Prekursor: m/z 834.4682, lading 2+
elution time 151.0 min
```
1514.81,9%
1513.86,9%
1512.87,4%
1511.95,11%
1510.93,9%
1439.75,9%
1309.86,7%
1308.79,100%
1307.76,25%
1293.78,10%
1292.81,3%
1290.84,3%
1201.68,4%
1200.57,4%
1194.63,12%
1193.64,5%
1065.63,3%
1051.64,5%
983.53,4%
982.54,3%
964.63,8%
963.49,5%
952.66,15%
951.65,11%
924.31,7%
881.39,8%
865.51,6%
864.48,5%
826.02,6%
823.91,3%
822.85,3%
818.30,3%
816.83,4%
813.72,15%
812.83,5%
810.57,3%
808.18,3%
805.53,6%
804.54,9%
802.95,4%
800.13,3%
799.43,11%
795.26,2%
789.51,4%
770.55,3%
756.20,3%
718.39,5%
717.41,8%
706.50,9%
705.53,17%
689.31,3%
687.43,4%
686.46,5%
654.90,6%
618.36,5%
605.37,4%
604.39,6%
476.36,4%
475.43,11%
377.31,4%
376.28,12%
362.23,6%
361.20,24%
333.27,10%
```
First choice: (tmt)-MPC(cam)VFVTEVK(tmt) (confidence 99%)
PTMs: a TMT 6/10/11-plex tag on the N-terminus, carbamidomethylation on C3 and a TMT 6/10/11-plex tag on K10
Molecular formula: C70[13C]8H128N14[15N]2O19S2
Monoisotopic mass: 1666.9192 Da
Backbone bonds with an ion: 8 of 9
Taxon: Homo sapiens
Measured neutral mass: 1666.922 Da
Residues the ladder does not order: P2-C3
Peaks accounted for: 333.27 = a1, 361.20 = b1, 362.23 = b1 13C, 376.28 = y1, 377.31 = y1 13C, 475.43 = y2, 604.39 = y3, 618.36 = b3, 689.31 = a4, 705.53 = y4, 706.50 = y4 13C, 717.41 = b4, 718.39 = b4 13C, 804.54 = y5, 864.48 = b5, 951.65 = y6, 963.49 = b6, 1292.81 = b9, 1307.76 = y9

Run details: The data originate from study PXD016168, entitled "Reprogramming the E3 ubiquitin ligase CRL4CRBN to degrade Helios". The material is from Homo sapiens. Sample details: run type: fraction series; strain: Jurkat; material: cells; health: T-cell acute lymphoblastic leukemia cell line; time: 4 hours; tmt channels: vehicle (DMSO) x3, ALV1 1 µM, ALV2 1 µM; fraction: 10. Proteolysis: trypsin. How were the spectra acquired? On Orbitrap Fusion Lumos, using CID. Fragment masses are of low resolution, good to about 0.5 m/z.